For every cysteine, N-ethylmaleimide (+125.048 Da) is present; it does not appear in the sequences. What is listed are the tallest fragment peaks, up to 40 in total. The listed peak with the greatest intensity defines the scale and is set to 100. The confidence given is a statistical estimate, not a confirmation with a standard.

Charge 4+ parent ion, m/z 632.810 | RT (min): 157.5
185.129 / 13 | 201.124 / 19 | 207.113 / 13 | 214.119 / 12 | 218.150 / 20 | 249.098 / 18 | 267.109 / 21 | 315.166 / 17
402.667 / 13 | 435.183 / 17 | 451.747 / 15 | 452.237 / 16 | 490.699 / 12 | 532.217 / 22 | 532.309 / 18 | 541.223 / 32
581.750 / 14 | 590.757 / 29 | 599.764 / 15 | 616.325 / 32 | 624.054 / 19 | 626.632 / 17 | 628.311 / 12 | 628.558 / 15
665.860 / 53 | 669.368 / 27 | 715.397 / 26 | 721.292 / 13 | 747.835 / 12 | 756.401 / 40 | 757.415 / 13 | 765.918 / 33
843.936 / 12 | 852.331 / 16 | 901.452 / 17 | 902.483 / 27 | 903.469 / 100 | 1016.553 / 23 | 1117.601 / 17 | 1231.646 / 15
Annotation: 218.150 -> y2, 532.309 -> y5, 669.368 -> y6, 756.401 -> y7, 903.469 -> y8, 452.237 -> y8^2, 1016.553 -> y9, 1117.601 -> y10, 1231.646 -> y11, 616.325 -> y11^2, 665.860 -> y12^2, 715.397 -> y13^2, 765.918 -> y14^2, 267.109 -> b2, 599.764 -> b10^2, 201.124 -> y2-NH3, 249.098 -> b2-H2O, 721.292 -> b6-H2O, 852.331 -> b7-H2O, 490.699 -> b8-H2O^2, 541.223 -> b9-H2O^2, 590.757 -> b10-H2O^2, 747.835 -> b13-H2O^2, 628.311 -> p-H2O^4, 628.558 -> p-NH3^4, 214.119 -> VN internal, 315.166 -> VNT internal
Proposed sequence: EHNKDDMQTVVNTIFSHSQVAK (0.99)
PTMs: none
Formula: C107H170N32O37S
Calculated mass: 2527.2125 Da
Share of listed intensity explained: 76%
Bonds covered: 12 of 21
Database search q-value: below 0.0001
Neutral mass: 2527.211 Da
Residues whose order the peaks leave open: E1-H2, N3-Q8, S18-V20, A21-K22

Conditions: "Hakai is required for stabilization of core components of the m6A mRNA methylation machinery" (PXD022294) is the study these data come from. Species: Drosophila melanogaster. Recorded for this sample: strain: S2R+; material: cells; genotype: control knockdown (lacZ dsRNA). Digestion: trypsin. Spectra were recorded on Q Exactive Plus using HCD fragmentation.